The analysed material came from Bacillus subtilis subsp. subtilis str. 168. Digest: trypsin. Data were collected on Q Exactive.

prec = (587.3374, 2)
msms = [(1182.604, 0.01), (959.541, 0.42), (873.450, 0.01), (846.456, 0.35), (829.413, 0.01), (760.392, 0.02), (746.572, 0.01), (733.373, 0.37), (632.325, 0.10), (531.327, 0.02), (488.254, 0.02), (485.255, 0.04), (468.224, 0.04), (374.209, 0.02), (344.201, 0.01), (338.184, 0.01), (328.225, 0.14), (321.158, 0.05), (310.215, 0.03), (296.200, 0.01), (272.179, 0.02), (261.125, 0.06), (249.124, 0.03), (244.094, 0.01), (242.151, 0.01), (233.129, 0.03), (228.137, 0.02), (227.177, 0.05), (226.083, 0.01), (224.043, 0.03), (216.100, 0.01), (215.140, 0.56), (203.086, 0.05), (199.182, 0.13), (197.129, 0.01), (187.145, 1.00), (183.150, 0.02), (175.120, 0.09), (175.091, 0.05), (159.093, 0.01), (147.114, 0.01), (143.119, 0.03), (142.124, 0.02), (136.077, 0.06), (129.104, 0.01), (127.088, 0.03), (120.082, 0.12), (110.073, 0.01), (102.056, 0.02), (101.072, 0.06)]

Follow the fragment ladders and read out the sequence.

Neutral mass 1172.660 Da (precursor m/z 587.3374, 2+).

y series, reading in from the C-terminus, initial value water plus a proton (19.018):
y1 175.120: +156.102 = R
y2 338.184: +163.064 = Y
y3 485.255: +147.071 = F
y4 632.325: +147.070 = F
y5 733.373: +101.048 = T
y6 846.456: +113.083 = L/I
y7 959.541: +113.085 = L/I
Step from the final y ion to the whole peptide (MH+): 214.13 = a mass that would fit L/I + T

Take a proton (1.007) as the start and read the b series from the N-terminus:
b2 215.140: +214.133 = a mass that would fit L/I + T
b3 328.225: +113.085 = L/I

From these steps alone: <214.133>LLTFFYR. Read L as L or I.

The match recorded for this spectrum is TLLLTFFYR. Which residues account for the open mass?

TL weighs 214.132, for the gap of 214.133.
Its calculated mass is 1172.659 Da, and the precursor gives 1172.660.

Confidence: 99%
Fragment annotation:
ion	m/z
imm. F	120.082
imm. Y	136.077
y1	175.120
a2	187.145
b2-18	197.129
int LL-28	199.182
b2	215.140
int LL	227.177
int TF	249.124
b3-18	310.215
y2-17	321.158
b3	328.225
y2	338.184
y3-17	468.224
y3	485.255
y4	632.325
y5	733.373
y6	846.456
y7	959.541